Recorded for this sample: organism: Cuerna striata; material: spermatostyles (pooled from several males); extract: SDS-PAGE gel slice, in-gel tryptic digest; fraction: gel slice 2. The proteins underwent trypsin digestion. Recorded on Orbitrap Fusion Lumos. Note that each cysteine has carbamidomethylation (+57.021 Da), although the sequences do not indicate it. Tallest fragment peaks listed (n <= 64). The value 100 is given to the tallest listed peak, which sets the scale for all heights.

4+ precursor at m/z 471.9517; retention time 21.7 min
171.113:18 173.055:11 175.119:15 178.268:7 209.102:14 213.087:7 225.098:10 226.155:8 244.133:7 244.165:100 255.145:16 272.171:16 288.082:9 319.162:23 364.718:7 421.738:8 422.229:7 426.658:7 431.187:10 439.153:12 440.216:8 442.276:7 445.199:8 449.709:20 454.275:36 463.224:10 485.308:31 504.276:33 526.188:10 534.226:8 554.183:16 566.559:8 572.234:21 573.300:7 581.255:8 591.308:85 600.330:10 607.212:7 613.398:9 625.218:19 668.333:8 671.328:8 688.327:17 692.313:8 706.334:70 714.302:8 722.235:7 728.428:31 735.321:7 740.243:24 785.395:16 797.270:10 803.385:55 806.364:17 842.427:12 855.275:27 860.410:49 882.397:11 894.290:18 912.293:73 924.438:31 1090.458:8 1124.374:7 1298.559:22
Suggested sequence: no confident match